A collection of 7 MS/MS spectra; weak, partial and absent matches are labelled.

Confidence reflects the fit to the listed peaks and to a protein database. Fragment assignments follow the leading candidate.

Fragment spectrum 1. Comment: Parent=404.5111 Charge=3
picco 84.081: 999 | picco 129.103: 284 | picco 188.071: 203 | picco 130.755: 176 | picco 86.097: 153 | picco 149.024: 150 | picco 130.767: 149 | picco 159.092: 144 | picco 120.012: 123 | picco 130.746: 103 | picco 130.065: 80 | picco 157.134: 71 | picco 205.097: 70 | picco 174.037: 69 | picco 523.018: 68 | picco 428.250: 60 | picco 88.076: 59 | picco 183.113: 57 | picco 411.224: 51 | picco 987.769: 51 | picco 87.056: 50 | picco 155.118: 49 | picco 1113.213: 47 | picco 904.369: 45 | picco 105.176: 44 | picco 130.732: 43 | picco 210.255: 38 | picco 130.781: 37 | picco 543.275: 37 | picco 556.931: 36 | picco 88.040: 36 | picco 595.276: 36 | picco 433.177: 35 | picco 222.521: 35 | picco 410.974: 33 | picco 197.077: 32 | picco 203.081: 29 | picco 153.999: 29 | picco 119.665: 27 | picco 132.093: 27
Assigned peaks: 205.097: y1, 595.276: y4, 86.097: imm. L/I, 159.092: imm. W
Candidates: {"SSPCELRM[+15.9949]SW": "60%"}

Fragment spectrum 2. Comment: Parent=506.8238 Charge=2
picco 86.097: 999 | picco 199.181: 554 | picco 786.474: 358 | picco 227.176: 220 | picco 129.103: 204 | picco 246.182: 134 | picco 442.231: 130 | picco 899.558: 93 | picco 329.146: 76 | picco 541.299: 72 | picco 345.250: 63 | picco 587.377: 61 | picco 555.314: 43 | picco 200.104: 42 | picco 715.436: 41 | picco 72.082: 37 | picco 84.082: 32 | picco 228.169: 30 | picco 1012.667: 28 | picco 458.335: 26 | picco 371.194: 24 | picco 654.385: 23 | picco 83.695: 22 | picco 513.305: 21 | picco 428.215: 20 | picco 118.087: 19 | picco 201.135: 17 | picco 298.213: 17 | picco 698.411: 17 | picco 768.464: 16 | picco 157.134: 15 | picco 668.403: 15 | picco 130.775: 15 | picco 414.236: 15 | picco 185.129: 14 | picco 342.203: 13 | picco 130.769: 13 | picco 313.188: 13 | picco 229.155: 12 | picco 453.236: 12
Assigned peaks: 587.377: y6, 715.436: y7, 786.474: y8, 899.558: y9, 227.176: b2, 298.213: b3, 185.129: y2-H2O, 698.411: y7-NH3, 768.464: y8-H2O, 199.181: a2, 200.104: int. AQ, 313.188: int. LAQ, 86.097: imm. L/I
Candidates: {"LLAQISALAL": "90%"}
Elemental formula: C47H85N11O13
Bonds covered: 4 of 9
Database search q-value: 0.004
Source protein: Telomere-associated protein RIF1 (RIF1, Q5UIP0)
Position in protein: 2417-2426
Species: Homo sapiens

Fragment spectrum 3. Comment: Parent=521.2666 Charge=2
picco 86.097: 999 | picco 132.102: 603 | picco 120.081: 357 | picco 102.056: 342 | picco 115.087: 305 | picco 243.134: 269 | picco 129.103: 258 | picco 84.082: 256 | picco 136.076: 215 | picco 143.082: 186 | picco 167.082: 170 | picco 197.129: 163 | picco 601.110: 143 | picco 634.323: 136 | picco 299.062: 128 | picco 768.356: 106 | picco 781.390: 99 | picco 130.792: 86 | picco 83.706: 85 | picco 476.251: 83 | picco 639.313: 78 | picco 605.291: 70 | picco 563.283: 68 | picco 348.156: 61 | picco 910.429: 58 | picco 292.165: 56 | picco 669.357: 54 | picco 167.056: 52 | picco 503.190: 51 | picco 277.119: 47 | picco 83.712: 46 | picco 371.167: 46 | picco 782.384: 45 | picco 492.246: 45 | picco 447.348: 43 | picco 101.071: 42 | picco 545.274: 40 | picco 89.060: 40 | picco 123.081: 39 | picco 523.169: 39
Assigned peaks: 132.102: y1, 143.082: b2, 563.283: b5, 634.323: b6, 781.390: b7, 910.429: b8, 243.134: y2-H2O, 545.274: b5-H2O, 115.087: a2, 277.119: int. FE, 292.165: int. YK, 348.156: int. EAF, 476.251: int. KEAF, 492.246: int. AYKE, 84.082: imm. K-NH3, 86.097: imm. L/I, 102.056: imm. E, 120.081: imm. F, 136.076: imm. Y
Candidates: {"AAYKEAFEI": "99%"}
Elemental formula: C49H72N10O15
Bonds covered: 5 of 8
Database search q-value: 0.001
Source protein: 14-3-3 protein eta (YWHAH, Q04917)
Position in protein: 152-160
Species: Homo sapiens

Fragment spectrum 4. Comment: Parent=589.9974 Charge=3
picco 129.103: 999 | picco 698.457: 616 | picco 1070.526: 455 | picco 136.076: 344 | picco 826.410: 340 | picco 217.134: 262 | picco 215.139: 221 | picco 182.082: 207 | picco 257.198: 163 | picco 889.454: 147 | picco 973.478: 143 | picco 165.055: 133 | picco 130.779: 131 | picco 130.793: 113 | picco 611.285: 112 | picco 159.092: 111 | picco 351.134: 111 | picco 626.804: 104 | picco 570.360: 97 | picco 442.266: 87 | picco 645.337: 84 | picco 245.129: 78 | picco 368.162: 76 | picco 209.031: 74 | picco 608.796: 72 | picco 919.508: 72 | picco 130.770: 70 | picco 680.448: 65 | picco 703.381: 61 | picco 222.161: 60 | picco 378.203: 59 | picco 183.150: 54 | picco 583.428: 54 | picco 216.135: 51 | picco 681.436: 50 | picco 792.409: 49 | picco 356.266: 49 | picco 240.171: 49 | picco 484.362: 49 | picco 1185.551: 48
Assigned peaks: 182.082: y1, 368.162: y2, 611.285: y4, 826.410: y6, 973.478: y7, 1070.526: y8, 1185.551: y9, 257.198: b2, 129.103: b2 2+, 484.362: b4, 583.428: b5, 698.457: b6, 240.171: b2-NH3, 680.448: b6-H2O, 681.436: b6-NH3, 570.360: b10-H2O 2+, 216.135: int. SK, 217.134: int. PF-CO, 245.129: int. PF, 356.266: int. KKV, 442.266: int. KVVD, 703.381: int. PFSKKD, 136.076: imm. Y, 159.092: imm. W
Candidates: {"KKKVVDPFSKKDWY": "99%"}
Elemental formula: C85H130N20O21
Bonds covered: 9 of 13
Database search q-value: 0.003
Source protein: Small ribosomal subunit protein eS1 (RPS3A, P61247)
Position in protein: 18-31
Species: Homo sapiens

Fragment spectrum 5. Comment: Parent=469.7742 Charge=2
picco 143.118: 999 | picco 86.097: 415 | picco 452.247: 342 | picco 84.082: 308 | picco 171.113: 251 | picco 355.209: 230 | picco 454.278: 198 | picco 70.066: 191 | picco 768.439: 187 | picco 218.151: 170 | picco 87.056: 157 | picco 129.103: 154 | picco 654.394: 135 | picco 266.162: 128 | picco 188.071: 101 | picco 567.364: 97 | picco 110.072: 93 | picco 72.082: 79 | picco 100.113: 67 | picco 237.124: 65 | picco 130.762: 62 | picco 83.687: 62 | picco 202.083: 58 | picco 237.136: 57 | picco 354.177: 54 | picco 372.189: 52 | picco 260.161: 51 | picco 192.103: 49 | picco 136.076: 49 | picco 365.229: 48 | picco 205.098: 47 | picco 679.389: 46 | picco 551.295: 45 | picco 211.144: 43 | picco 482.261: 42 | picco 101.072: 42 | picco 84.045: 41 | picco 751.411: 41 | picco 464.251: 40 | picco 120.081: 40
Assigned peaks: 218.151: y2, 355.209: y3, 454.278: y4, 567.364: y5, 654.394: y6, 768.439: y7, 171.113: b2, 372.189: b4, 751.411: y7-NH3, 354.177: b4-H2O, 143.118: a2, 202.083: int. NS, 237.136: int. VH, 266.162: int. HK, 365.229: int. VHK, 72.082: imm. V, 84.082: imm. K-NH3, 86.097: imm. L/I, 87.056: imm. N, 110.072: imm. H
Candidates: {"GLNSIVHKA": "99%"}
Elemental formula: C41H71N13O12
Bonds covered: 6 of 8
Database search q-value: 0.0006
Source protein: Sterile alpha motif domain-containing protein 9-like (SAMD9L, Q8IVG5)
Position in protein: 1483-1491
Species: Homo sapiens

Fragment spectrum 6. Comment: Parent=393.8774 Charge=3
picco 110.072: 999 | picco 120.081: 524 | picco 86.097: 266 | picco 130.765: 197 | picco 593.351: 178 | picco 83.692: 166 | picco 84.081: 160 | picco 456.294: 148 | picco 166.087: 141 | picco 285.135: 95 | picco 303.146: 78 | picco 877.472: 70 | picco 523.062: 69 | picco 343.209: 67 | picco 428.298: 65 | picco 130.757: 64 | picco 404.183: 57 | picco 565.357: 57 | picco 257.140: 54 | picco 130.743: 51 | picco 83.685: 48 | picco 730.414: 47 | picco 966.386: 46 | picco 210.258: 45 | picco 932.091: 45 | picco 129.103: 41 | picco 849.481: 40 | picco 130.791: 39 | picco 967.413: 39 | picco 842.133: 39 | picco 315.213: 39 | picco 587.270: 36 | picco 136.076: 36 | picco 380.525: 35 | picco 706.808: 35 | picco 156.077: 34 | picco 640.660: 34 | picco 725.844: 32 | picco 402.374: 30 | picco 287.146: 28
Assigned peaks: 166.087: y1, 303.146: y2, 587.270: y4, 343.209: b3, 456.294: b4, 593.351: b5, 730.414: b6, 877.472: b7, 285.135: y2-H2O, 315.213: a3, 428.298: a4, 565.357: a5, 849.481: a7, 86.097: imm. L/I, 110.072: imm. H, 120.081: imm. F
Candidates: {"RSVLHHFHF": "99%"}
Elemental formula: C56H78N18O11
Bonds covered: 6 of 8
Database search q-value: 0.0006
Source protein: Periodic tryptophan protein 2 homolog (PWP2, Q15269)
Position in protein: 87-95
Species: Homo sapiens

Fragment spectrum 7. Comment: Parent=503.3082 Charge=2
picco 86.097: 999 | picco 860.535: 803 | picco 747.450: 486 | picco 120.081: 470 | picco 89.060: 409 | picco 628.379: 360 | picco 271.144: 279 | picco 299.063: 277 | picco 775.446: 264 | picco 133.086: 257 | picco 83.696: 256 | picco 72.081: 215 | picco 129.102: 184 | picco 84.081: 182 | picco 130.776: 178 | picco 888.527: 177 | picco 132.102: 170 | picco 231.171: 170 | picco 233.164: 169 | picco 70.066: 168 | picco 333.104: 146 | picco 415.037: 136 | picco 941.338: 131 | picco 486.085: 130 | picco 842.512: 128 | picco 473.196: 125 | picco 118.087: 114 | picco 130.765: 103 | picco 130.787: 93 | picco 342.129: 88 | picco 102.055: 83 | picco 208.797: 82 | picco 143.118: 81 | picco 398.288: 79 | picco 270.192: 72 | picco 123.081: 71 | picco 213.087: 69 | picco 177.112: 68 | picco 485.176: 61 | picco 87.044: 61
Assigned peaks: 118.087: y1, 231.171: y2, 270.192: b2, 398.288: b3, 628.379: b5, 775.446: b6, 888.527: b7, 747.450: a6, 860.535: a7, 72.081: imm. V, 84.081: imm. K-NH3, 86.097: imm. L/I, 102.055: imm. E, 120.081: imm. F
Candidates: {"RIKTEFLV": "98%"}
Elemental formula: C47H80N12O12
Bonds covered: 5 of 7
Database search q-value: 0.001

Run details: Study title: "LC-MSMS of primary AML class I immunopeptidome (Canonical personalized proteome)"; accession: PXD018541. Origin (species): Homo sapiens. Proteolytic digestion was not part of the sample preparation. The mass spectrometer used for acquisition was Q Exactive HF.